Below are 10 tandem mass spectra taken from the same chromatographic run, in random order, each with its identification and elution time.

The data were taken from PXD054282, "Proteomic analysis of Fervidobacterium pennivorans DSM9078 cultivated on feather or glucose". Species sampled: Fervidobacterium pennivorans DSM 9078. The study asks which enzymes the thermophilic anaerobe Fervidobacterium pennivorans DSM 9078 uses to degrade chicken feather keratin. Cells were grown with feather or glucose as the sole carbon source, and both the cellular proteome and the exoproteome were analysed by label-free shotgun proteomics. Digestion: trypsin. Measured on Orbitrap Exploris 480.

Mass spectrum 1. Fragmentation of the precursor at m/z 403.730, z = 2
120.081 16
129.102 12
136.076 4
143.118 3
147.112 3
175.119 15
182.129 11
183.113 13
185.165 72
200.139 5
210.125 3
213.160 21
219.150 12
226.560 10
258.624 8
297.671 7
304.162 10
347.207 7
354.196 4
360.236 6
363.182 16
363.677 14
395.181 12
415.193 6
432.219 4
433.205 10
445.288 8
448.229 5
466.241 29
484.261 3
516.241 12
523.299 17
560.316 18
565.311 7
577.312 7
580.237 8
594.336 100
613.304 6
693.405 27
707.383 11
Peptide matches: {"VFDAARK": "high"}
Matched peaks:
120.081 16 imm F
129.102 12 y1-H2O
136.076 4 ?
143.118 3 ?
147.112 3 y1
175.119 15 ?
182.129 11 ?
183.113 13 ?
185.165 72 ?
200.139 5 ?
210.125 3 ?
213.160 21 ?
219.150 12 a2
226.560 10 ?
258.624 8 ?
297.671 7 ?
304.162 10 ?
347.207 7 ?
354.196 4 y6^2
360.236 6 ?
363.182 16 ?
363.677 14 ?
395.181 12 ?
415.193 6 b4-H2O
432.219 4 ?
433.205 10 b4
445.288 8 y4
448.229 5 ?
466.241 29 ?
484.261 3 ?
516.241 12 ?
523.299 17 ?
560.316 18 y5
565.311 7 ?
577.312 7 ?
580.237 8 ?
594.336 100 ?
613.304 6 ?
693.405 27 ?
707.383 11 y6
Eluted at 14.5 min

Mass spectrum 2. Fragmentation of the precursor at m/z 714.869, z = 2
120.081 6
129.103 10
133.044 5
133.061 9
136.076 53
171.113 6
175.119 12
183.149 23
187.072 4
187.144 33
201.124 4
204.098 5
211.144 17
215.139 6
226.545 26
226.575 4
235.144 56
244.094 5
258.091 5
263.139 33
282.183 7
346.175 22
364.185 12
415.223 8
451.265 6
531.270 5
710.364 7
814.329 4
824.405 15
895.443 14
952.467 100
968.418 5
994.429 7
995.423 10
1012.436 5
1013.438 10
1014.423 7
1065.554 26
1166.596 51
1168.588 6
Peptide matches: {"YVTIGANC(+57.02)VIYR": "high"}
Matched peaks:
120.081 6 ?
129.103 10 ?
133.044 5 imm C(cam)
133.061 9 ?
136.076 53 imm Y
171.113 6 int(IG)
175.119 12 y1
183.149 23 ?
187.072 4 ?
187.144 33 int(TI-CO)
201.124 4 int(VT)
204.098 5 ?
211.144 17 ?
215.139 6 int(TI)
226.545 26 ?
226.575 4 ?
235.144 56 a2
244.094 5 ?
258.091 5 ?
263.139 33 b2
282.183 7 ?
346.175 22 b3-H2O
364.185 12 b3
415.223 8 ?
451.265 6 y3
531.270 5 ?
710.364 7 y5
814.329 4 ?
824.405 15 y6
895.443 14 y7
952.467 100 y8
968.418 5 ?
994.429 7 ?
995.423 10 ?
1012.436 5 ?
1013.438 10 ?
1014.423 7 ?
1065.554 26 y9
1166.596 51 y10
1168.588 6 ?
Eluted at 61.2 min

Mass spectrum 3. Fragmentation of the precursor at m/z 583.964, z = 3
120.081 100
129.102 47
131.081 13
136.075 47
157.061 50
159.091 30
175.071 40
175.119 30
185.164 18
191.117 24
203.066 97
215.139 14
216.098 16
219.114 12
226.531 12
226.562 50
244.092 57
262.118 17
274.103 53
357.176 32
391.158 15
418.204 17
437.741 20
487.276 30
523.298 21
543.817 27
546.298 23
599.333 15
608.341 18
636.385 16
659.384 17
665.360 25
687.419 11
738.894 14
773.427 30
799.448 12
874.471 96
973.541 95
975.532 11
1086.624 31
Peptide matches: {"SDAFNEIVTNLKNER": "high"}
Matched peaks:
120.081 100 imm F
129.102 47 ?
131.081 13 ?
136.075 47 ?
157.061 50 ?
159.091 30 ?
175.071 40 a2
175.119 30 y1
185.164 18 ?
191.117 24 int(AF-CO)
203.066 97 b2
215.139 14 ?
216.098 16 int(TN)
219.114 12 int(AF)
226.531 12 ?
226.562 50 ?
244.092 57 int(NE)
262.118 17 int(FN)
274.103 53 b3
357.176 32 int(NEI)
391.158 15 int(FNE)
418.204 17 y3
437.741 20 y7^2
487.276 30 y8^2
523.298 21 ?
543.817 27 y9^2
546.298 23 y4
599.333 15 y10-H2O^2
608.341 18 y10^2
636.385 16 ?
659.384 17 y5
665.360 25 y11^2
687.419 11 ?
738.894 14 y12^2
773.427 30 y6
799.448 12 ?
874.471 96 y7
973.541 95 y8
975.532 11 ?
1086.624 31 y9
Eluted at 70.8 min

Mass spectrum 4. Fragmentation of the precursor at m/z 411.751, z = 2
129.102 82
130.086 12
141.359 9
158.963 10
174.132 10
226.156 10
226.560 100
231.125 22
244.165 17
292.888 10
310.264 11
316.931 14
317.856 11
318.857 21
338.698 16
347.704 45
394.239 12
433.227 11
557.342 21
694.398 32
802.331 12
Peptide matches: {"KHGKQPK": "high"}
Matched peaks:
129.102 82 y1-H2O
130.086 12 y1-NH3
141.359 9 ?
158.963 10 ?
174.132 10 ?
226.156 10 y2-H2O
226.560 100 ?
231.125 22 ?
244.165 17 y2
292.888 10 ?
310.264 11 ?
316.931 14 ?
317.856 11 ?
318.857 21 ?
338.698 16 b6^2
347.704 45 y6^2
394.239 12 ?
433.227 11 ?
557.342 21 y5
694.398 32 y6
802.331 12 ?
Eluted at 11.0 min

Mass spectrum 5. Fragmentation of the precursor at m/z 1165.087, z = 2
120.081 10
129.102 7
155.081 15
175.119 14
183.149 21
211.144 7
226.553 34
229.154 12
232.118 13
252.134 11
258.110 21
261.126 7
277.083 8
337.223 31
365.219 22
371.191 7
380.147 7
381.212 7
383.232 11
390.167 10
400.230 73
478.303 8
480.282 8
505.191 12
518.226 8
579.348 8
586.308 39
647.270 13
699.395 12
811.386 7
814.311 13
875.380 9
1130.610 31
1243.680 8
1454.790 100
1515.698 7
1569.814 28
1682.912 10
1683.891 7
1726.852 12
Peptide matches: {"AADLM(+15.99)ELDPNIGNFLLWPQR": "high"}
Matched peaks:
120.081 10 imm F
129.102 7 ?
155.081 15 ?
175.119 14 y1
183.149 21 ?
211.144 7 ?
226.553 34 ?
229.154 12 ?
232.118 13 ?
252.134 11 ?
258.110 21 b3
261.126 7 int(LM(+15.99))
277.083 8 int(M(+15.99)E)
337.223 31 ?
365.219 22 ?
371.191 7 b4
380.147 7 ?
381.212 7 ?
383.232 11 ?
390.167 10 int(LM(+15.99)E)
400.230 73 y3
478.303 8 ?
480.282 8 ?
505.191 12 ?
518.226 8 b5
579.348 8 ?
586.308 39 y4
647.270 13 b6
699.395 12 y5
811.386 7 b8-CH4SO
814.311 13 ?
875.380 9 b8
1130.610 31 y9
1243.680 8 ?
1454.790 100 y12
1515.698 7 ?
1569.814 28 y13
1682.912 10 y14
1683.891 7 ?
1726.852 12 ?
Eluted at 99.1 min

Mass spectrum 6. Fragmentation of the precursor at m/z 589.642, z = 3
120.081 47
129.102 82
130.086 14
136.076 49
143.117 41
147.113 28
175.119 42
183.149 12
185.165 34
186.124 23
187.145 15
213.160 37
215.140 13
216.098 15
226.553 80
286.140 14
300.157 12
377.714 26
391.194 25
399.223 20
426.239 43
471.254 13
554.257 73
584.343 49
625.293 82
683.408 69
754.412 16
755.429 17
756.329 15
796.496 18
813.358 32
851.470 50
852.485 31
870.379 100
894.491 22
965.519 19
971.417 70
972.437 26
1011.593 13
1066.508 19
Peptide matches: {"GKVDAIVLTGGMAYSER": "high"}
Matched peaks:
120.081 47 ?
129.102 82 ?
130.086 14 ?
136.076 49 imm Y
143.117 41 ?
147.113 28 ?
175.119 42 y1
183.149 12 ?
185.165 34 int(IV-CO)
186.124 23 b2
187.145 15 int(LT-CO)
213.160 37 int(IV)
215.140 13 int(LT)
216.098 15 int(TGG)
226.553 80 ?
286.140 14 int(VDA)
300.157 12 int(DAI)
377.714 26 ?
391.194 25 y3
399.223 20 int(VDAI)
426.239 43 ?
471.254 13 b5
554.257 73 y4
584.343 49 b6
625.293 82 y5
683.408 69 b7
754.412 16 ?
755.429 17 ?
756.329 15 y6
796.496 18 b8
813.358 32 y7
851.470 50 ?
852.485 31 ?
870.379 100 y8
894.491 22 ?
965.519 19 ?
971.417 70 y9
972.437 26 ?
1011.593 13 b11
1066.508 19 y10-H2O
Eluted at 59.4 min

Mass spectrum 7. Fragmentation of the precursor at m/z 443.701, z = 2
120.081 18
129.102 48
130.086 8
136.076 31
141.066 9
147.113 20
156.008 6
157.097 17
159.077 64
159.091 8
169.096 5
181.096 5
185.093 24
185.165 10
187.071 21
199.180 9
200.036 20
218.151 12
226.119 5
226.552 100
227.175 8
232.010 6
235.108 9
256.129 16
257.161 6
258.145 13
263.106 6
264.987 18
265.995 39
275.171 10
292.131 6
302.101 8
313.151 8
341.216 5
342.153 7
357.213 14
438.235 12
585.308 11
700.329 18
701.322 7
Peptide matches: {"DADFYQK": "high"}
Matched peaks:
120.081 18 imm F
129.102 48 y1-H2O
130.086 8 y1-NH3
136.076 31 imm Y
141.066 9 ?
147.113 20 y1
156.008 6 ?
157.097 17 ?
159.077 64 a2
159.091 8 ?
169.096 5 ?
181.096 5 ?
185.093 24 ?
185.165 10 ?
187.071 21 b2
199.180 9 ?
200.036 20 ?
218.151 12 ?
226.119 5 ?
226.552 100 ?
227.175 8 ?
232.010 6 ?
235.108 9 ?
256.129 16 ?
257.161 6 y2-H2O
258.145 13 y2-NH3
263.106 6 ?
264.987 18 ?
265.995 39 ?
275.171 10 y2
292.131 6 ?
302.101 8 b3
313.151 8 ?
341.216 5 ?
342.153 7 y5-NH3^2
357.213 14 ?
438.235 12 y3
585.308 11 y4
700.329 18 y5
701.322 7 ?
Eluted at 27.4 min

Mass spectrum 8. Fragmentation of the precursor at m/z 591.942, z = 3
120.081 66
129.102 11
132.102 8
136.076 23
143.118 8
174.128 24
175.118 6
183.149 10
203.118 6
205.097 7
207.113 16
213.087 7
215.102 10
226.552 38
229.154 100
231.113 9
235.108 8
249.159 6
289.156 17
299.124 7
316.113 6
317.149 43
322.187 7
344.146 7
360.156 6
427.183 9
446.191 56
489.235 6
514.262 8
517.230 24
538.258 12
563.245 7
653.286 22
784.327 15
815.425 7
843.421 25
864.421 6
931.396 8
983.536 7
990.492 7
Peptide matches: {"IRDEISEFMDSEFR": "high"}
Matched peaks:
120.081 66 imm F
129.102 11 ?
132.102 8 ?
136.076 23 ?
143.118 8 ?
174.128 24 ?
175.118 6 y1
183.149 10 ?
203.118 6 ?
205.097 7 ?
207.113 16 ?
213.087 7 ?
215.102 10 ?
226.552 38 ?
229.154 100 ?
231.113 9 ?
235.108 8 ?
249.159 6 ?
289.156 17 ?
299.124 7 ?
316.113 6 ?
317.149 43 ?
322.187 7 y2
344.146 7 ?
360.156 6 ?
427.183 9 ?
446.191 56 ?
489.235 6 ?
514.262 8 b4
517.230 24 ?
538.258 12 y4
563.245 7 ?
653.286 22 y5
784.327 15 y6
815.425 7 a7
843.421 25 b7
864.421 6 ?
931.396 8 y7
983.536 7 ?
990.492 7 b8
Eluted at 79.1 min

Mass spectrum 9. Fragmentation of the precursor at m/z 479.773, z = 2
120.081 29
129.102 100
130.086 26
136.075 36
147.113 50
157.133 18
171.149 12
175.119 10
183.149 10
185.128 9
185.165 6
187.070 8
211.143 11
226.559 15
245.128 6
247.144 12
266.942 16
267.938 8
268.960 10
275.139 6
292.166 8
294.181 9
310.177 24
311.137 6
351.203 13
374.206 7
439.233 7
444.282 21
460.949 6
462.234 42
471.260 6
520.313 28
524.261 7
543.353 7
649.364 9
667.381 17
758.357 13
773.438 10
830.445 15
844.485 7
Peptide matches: {"KYFPIYK": "high"}
Matched peaks:
120.081 29 imm F
129.102 100 y1-H2O
130.086 26 y1-NH3
136.075 36 imm Y
147.113 50 y1
157.133 18 ?
171.149 12 ?
175.119 10 ?
183.149 10 ?
185.128 9 ?
185.165 6 ?
187.070 8 ?
211.143 11 ?
226.559 15 ?
245.128 6 ?
247.144 12 ?
266.942 16 ?
267.938 8 ?
268.960 10 ?
275.139 6 b2-NH3
292.166 8 b2
294.181 9 ?
310.177 24 y2
311.137 6 ?
351.203 13 ?
374.206 7 int(PIY)
439.233 7 b3
444.282 21 ?
460.949 6 ?
462.234 42 ?
471.260 6 precursor-NH3^2
520.313 28 y4
524.261 7 ?
543.353 7 ?
649.364 9 b5
667.381 17 y5
758.357 13 ?
773.438 10 ?
830.445 15 y6
844.485 7 ?
Eluted at 36.1 min

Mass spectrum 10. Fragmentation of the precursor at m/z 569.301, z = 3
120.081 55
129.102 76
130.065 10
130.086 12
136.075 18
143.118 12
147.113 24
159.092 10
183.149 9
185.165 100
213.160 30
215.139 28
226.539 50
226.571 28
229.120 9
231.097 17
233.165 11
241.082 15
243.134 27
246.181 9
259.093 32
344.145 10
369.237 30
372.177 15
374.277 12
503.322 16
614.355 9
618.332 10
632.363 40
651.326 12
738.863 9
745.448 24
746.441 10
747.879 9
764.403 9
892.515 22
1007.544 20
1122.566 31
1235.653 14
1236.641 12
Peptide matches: {"VLEELDDFIEEKVK": "high"}
Matched peaks:
120.081 55 imm F
129.102 76 y1-H2O
130.065 10 ?
130.086 12 y1-NH3
136.075 18 ?
143.118 12 ?
147.113 24 y1
159.092 10 ?
183.149 9 ?
185.165 100 a2
213.160 30 b2
215.139 28 int(LE-CO)
226.539 50 ?
226.571 28 ?
229.120 9 int(LD)
231.097 17 int(EE-CO)
233.165 11 ?
241.082 15 int(EE-H2O)
243.134 27 int(LE)
246.181 9 y2
259.093 32 int(EE)
344.145 10 int(LDD)
369.237 30 ?
372.177 15 int(LEE)
374.277 12 y3
503.322 16 y4
614.355 9 y5-H2O
618.332 10 y10^2
632.363 40 y5
651.326 12 ?
738.863 9 y12-NH3^2
745.448 24 y6
746.441 10 ?
747.879 9 ?
764.403 9 ?
892.515 22 y7
1007.544 20 y8
1122.566 31 y9
1235.653 14 y10
1236.641 12 ?
Eluted at 83.0 min